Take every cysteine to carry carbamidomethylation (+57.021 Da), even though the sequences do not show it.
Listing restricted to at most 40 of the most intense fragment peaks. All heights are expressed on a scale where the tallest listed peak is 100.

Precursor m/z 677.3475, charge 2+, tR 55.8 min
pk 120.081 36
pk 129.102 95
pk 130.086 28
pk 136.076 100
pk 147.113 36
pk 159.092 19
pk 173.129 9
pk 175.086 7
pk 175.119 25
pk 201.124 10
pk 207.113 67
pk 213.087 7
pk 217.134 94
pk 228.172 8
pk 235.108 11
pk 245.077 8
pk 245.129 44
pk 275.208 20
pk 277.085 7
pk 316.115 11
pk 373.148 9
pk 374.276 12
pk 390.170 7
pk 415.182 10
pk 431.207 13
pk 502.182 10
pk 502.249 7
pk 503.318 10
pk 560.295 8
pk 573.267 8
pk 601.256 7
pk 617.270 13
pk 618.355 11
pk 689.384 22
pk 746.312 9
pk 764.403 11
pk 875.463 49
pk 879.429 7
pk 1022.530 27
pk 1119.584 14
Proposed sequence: AYPFWADEVKK
Match confidence: 99%
Alternatives: none
Molecular formula: C66H92N14O17 | Calculated monoisotopic mass: 1352.6765 Da | Mass error: +2.9 ppm | Explained intensity: 85% | Cleavages seen: 8 of 10 | Organism: Treponema denticola | Observed mass: 1352.680 Da | Stretches of unproven order: A1-Y2, A6-D7
Annotated peaks:
mz,ion
147.113,y1
275.208,y2
374.276,y3
503.318,y4
689.384,y6
875.463,y7
1022.530,y8
1119.584,y9
560.295,y9++
235.108,b2
129.102,y1-H2O
130.086,y1-NH3
207.113,a2
217.134,internal PF-CO
228.172,internal VK
245.077,internal DE
245.129,internal PF
316.115,internal ADE
415.182,internal ADEV
431.207,internal PFW
502.249,internal PFWA
617.270,internal PFWAD
746.312,internal PFWADE
120.081,Imm-F
136.076,Imm-Y
159.092,Imm-W

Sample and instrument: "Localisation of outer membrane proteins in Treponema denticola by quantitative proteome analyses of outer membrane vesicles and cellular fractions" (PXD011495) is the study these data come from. Organism: Treponema denticola ATCC 35405. Sample details: strain: ATCC 35405. enzyme=trypsin. Instrument: Q Exactive (fragmentation by HCD).